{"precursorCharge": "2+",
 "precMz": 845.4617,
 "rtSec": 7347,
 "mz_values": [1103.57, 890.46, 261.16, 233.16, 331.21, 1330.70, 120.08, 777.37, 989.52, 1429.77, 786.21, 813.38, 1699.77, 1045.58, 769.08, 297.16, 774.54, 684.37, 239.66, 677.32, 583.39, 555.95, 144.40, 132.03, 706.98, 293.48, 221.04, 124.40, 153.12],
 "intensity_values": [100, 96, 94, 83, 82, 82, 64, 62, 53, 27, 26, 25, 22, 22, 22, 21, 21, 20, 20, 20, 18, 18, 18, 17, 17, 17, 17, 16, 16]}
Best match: LFVGGLNVLTTEDGVR (0.90)
Mods: none | Formula: C75H124N20O24 | Calculated monoisotopic mass: 1688.9097 Da | Error: -0.5 ppm | Backbone bonds with an ion: 7 of 15 | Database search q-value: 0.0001 | Taxon: Sparus aurata
Fragment ions: 331.21 [y3] | 777.37 [y7] | 890.46 [y8] | 989.52 [y9] | 1103.57 [y10] | 1330.70 [y13] | 1429.77 [y14] | 261.16 [b2] | 684.37 [b7-NH3] | 233.16 [a2] | 120.08 [immonium F]

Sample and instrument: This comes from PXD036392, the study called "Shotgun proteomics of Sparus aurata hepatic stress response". Origin (species): Sparus aurata. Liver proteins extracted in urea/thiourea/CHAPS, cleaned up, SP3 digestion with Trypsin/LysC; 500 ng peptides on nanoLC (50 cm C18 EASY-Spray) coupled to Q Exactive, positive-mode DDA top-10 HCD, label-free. Conditions of this sample: material: liver; trial: net handling; time: 45 days. Enzymatic digestion was performed using trypsin. The peptides were measured on Q Exactive.